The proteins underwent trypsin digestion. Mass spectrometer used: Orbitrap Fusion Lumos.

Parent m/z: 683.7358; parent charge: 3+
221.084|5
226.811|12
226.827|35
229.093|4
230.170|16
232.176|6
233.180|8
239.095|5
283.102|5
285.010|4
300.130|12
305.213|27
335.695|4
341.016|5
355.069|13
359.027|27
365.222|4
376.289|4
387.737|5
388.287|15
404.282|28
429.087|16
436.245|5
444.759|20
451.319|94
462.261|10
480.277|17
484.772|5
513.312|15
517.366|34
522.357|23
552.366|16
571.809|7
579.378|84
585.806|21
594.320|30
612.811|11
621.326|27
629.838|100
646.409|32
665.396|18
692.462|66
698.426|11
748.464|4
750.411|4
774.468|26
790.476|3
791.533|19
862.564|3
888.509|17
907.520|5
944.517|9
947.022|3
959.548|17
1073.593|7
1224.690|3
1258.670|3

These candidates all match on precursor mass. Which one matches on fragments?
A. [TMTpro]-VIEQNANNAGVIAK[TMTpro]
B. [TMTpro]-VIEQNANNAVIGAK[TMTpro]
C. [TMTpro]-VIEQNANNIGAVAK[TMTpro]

Option B, [TMTpro]-VIEQNANNAVIGAK[TMTpro]. The b and y ions that match come to 12 for A, 14 for B and 11 for C.

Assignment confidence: confident, 99%
Ion assignments: {"y1": 451.32, "y2": 522.36, "y3": 579.38, "y4": 692.46, "y5": 791.53, "y6": 862.56, "b1": 404.28, "b2": 517.37, "b3": 646.41, "b4": 774.47, "b5": 888.51, "b6": 959.55, "b7": 1073.59, "b9": 1258.67, "a1": 376.29, "int NN": 229.09, "int NAN": 300.13, "intact tag": 305.21}